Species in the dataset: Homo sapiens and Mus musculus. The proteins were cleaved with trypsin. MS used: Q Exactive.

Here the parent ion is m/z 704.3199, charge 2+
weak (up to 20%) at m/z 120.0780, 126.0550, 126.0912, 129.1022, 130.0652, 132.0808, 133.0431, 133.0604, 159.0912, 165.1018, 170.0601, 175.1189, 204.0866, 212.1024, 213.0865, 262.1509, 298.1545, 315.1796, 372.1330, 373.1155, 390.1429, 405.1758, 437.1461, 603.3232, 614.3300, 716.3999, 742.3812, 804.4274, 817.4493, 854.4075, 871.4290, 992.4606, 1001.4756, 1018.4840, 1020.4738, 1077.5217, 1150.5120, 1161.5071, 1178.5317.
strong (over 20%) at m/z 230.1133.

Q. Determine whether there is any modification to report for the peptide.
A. Yes, this peptide has carbamidomethylation on C9.

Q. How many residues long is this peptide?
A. 11 residues long.

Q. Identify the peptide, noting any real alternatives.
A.
1. WKGEIQEFC[Carbamidomethyl]PN (confident, 99%)

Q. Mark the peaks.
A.
230.1133: y2
1178.5317: b9
159.0912: immonium W
213.0865: y2-NH3
390.1429: y3
1018.4840: b8
298.1545: b2-NH3
871.4290: b7
1161.5071: b9-NH3
133.0604: y1
133.0431: immonium C(cam)
614.3300: b5
120.0780: immonium F
405.1758: internal-QEF
372.1330: y3-H2O
315.1796: b2
437.1461: internal-EFC[Carbamidomethyl]
373.1155: y3-NH3
212.1024: y2-H2O
742.3812: b6
1001.4756: b8-NH3
854.4075: b7-NH3

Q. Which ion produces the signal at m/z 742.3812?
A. Ion b6 is the peak at m/z 742.3812: the first 6 residues (WKGEIQ), charge 1+.

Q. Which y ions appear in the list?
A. y1, y2 and y3.

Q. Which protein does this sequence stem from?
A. Rho-related GTP-binding protein RhoE (RND3, P61587, Homo sapiens), residues 117 to 127; the same sequence is also encoded elsewhere (other genes: 1).